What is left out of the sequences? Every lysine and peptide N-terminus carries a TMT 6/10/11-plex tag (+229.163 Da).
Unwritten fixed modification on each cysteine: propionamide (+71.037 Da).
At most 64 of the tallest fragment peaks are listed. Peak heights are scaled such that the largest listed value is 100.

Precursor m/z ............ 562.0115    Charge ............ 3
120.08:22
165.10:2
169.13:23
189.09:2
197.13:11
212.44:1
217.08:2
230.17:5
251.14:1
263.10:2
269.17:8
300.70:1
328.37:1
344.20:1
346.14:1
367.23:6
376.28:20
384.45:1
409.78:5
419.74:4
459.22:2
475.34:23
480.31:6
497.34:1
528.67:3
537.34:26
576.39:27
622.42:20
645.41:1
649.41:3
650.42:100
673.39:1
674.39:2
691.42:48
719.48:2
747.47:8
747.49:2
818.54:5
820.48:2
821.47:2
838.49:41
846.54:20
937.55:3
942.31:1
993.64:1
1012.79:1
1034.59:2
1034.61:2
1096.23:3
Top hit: HLGLPVFN[Deamidated]TVK, probability 99%
Chemical formula: C74[13C]8H132N16[15N]2O19
Calculated monoisotopic mass: 1683.0125 Da
Share of listed intensity explained: 91%
Source protein: Succinate--CoA ligase [ADP/GDP-forming] subunit alpha, mitochondrial (Suclg1, Q9WUM5)
Taxon: Mus musculus
Neutral mass: 1683.013 Da
Peak labels: 120.08 [Imm-F] | 169.13 [int PV-CO] | 197.13 [int PV] | 230.17 [whole tag] | 263.10 [int FN[Deamidated]] | 269.17 [b3(2+)] | 344.20 [int PVF] | 367.23 [b1] | 376.28 [y1] | 419.74 [y5(2+)] | 475.34 [y2] | 480.31 [b2] | 537.34 [b3] | 576.39 [y3] | 622.42 [a4] | 650.42 [b4] | 674.39 [y4-NH3] | 691.42 [y4] | 747.47 [b5] | 818.54 [a6] | 820.48 [y5-H2O] | 821.47 [y5-NH3] | 838.49 [y5] | 846.54 [b6] | 937.55 [y6] | 1034.61 [y7]

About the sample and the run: Sample species: Mus musculus. The sample: material: brain myelin; mixed conditions: wild type and FA2H knockout at 6, 13 and 17 months. Proteolysis: trypsin. Measured on LTQ Orbitrap Velos. Processing: isotope clusters collapsed and converted to charge 1; other peaks left as measured.